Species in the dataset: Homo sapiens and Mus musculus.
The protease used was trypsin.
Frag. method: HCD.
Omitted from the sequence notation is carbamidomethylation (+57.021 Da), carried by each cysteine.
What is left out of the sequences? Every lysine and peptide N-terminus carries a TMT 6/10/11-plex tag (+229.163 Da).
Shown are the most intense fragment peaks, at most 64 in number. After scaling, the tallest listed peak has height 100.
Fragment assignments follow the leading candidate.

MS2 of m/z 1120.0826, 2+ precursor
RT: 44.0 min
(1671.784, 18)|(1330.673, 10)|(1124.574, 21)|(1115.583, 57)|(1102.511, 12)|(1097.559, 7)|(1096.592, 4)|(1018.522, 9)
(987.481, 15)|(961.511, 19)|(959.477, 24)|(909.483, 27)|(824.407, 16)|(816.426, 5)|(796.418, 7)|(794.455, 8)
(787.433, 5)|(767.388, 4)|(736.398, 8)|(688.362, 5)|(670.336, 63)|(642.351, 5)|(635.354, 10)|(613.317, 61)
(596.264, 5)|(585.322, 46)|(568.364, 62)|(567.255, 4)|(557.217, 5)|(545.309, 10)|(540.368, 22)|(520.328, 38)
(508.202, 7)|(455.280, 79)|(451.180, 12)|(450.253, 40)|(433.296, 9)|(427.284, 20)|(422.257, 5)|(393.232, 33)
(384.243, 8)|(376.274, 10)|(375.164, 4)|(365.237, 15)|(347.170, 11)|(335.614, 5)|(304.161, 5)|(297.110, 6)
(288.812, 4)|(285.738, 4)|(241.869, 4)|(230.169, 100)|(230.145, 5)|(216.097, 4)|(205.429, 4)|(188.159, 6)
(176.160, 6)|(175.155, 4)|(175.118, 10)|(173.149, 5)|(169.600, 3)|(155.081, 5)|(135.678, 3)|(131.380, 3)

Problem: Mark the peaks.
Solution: [(230.169, "whole tag"), (376.274, "y1+"), (384.243, "b2+"), (427.284, "a3+"), (433.296, "y2+"), (455.280, "b3+"), (520.328, "y3+"), (540.368, "a4+"), (557.217, "internal PEDTN"), (568.364, "b4+"), (596.264, "internal PGPQTD"), (635.354, "y4+"), (736.398, "y5+"), (794.455, "b6+"), (909.483, "b7+"), (961.511, "y7+"), (1115.583, "y9+"), (1124.574, "b9+"), (1330.673, "y11+"), (1671.784, "y14+")]

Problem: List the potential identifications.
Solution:
* PGALPEDTNPGPQTDSGK: very strong, 99%

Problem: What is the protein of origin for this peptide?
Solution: AT-rich interactive domain-containing protein 1B (Arid1b, E9Q4N7, Mus musculus), residues 1942 to 1959.

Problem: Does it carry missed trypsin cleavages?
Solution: No.

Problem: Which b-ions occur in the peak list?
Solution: b2, b3, b4, b6, b7 and b9.

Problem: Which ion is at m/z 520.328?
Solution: The signal at m/z 520.328 is annotated y3+: the last 3 residues (SGK), charge 1+.